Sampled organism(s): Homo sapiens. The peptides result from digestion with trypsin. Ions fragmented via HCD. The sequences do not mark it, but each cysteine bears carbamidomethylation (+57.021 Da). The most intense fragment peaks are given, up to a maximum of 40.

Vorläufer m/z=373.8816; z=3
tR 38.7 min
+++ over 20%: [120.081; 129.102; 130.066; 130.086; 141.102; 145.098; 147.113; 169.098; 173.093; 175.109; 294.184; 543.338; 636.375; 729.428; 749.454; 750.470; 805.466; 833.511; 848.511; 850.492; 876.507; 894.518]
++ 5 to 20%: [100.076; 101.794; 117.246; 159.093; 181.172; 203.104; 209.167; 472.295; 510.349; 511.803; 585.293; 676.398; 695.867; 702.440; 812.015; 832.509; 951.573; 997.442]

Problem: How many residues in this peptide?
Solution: 9 residues.

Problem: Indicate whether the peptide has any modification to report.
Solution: Nope.

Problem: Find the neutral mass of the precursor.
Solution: The calculation (m/z − 1.00728) × 3 returns 1118.623 Da.

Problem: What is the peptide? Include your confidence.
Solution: PATTIRWFK, probability 99%

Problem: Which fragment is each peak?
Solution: 120.081 = Imm-F; 129.102 = y1-H2O; 130.086 = y1-NH3; 141.102 = a2; 145.098 = int AT-CO; 147.113 = y1; 159.093 = Imm-W; 169.098 = b2; 173.093 = int AT; 175.109 = int TT-CO; 203.104 = int TT; 294.184 = y2; 511.803 = y8++; 636.375 = y4; 749.454 = y5; 850.492 = y6

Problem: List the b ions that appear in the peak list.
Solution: b2.

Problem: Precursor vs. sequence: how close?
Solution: The theoretical value, m/z 373.8818, yields a relative error of -0.6 ppm.

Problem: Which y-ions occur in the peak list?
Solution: y1, y2, y4, y5, y6 and y8.